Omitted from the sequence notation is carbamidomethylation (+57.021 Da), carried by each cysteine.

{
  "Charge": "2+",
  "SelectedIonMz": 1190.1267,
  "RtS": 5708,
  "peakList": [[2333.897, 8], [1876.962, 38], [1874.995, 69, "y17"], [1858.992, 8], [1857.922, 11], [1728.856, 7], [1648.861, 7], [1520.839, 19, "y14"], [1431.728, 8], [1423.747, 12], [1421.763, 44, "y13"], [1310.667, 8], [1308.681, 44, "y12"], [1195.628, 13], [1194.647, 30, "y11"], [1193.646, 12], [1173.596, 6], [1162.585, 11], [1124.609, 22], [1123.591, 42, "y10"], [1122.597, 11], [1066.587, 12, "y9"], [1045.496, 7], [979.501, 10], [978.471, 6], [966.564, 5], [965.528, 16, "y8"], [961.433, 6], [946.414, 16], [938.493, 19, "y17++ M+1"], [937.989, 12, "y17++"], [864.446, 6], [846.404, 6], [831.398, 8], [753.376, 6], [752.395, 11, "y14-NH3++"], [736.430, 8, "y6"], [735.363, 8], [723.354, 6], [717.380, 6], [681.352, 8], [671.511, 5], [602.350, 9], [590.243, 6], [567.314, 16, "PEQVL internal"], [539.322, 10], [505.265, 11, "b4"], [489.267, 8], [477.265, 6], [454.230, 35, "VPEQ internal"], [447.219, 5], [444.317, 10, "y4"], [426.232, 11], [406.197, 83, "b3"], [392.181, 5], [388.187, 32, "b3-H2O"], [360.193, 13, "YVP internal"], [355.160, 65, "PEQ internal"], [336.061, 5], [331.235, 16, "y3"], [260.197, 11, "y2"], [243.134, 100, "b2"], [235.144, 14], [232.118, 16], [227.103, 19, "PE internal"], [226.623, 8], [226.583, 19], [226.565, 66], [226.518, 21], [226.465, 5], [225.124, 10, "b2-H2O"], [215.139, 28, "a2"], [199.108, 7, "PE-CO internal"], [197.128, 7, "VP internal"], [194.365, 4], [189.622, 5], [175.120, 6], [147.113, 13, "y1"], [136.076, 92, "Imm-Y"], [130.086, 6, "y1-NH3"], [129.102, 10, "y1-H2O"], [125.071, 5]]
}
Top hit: ELYVPEQVLNAGTTQYQ(deam)LALK
Chance of being right: 0.90
Competing matches: ELYVPEQVLNAGTTQ(deam)YQLALK 0.05
Modifications: deamidation on Q17; Calculated mass: 2378.2369 Da; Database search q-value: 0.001; Taxon: Fervidobacterium pennivorans; Neutral mass: 2378.239 Da

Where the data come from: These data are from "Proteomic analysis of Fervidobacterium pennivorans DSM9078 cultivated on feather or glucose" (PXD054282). The sample under study is from Fervidobacterium pennivorans DSM 9078. Recorded for this sample: strain: DSM 9078; genome: CP003260. The proteins underwent trypsin digestion. Instrument = Orbitrap Exploris 480.